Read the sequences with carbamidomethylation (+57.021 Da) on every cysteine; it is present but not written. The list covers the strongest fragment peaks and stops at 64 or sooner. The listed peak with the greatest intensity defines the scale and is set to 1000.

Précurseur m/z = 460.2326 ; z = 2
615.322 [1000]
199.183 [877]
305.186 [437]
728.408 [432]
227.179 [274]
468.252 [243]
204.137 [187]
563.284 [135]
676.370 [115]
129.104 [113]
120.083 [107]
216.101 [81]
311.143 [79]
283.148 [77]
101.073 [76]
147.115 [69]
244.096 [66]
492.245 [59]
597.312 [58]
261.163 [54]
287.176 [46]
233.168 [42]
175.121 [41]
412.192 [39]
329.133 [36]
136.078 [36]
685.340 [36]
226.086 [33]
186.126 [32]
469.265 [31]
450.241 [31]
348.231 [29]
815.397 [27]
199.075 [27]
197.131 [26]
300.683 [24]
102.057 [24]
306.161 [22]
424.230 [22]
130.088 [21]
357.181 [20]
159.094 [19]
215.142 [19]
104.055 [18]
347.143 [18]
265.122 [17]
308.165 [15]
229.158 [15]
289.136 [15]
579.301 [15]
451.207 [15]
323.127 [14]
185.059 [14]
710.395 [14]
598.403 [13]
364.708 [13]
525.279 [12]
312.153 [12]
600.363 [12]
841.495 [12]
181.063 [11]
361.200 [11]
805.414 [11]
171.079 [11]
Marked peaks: {"175.121": "y1", "306.161": "y2", "492.245": "y3", "563.284": "y4", "676.370": "y5", "805.414": "y6", "244.096": "b2", "357.181": "b3", "289.136": "y2-NH3", "226.086": "b2-H2O", "216.101": "a2", "102.057": "imm(E)", "104.055": "imm(M)", "159.094": "imm(W)"}
Peptide call: NELAWMR
Match confidence: 90%
Formula: C40H62N12O11S | Calculated monoisotopic mass: 918.4382 Da | Precursor mass error: +13.6 ppm | Backbone bonds with an ion: 6 of 6 | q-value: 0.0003 | Protein's organism: Brochothrix thermosphacta | Residues the ladder does not order: none

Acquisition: Sample details: material: bacterial cells; medium: meat simulation medium; time: exponential growth phase. Proteolysis was carried out with trypsin. MS2 spectra: HCD, acquired on Q Exactive HF-X.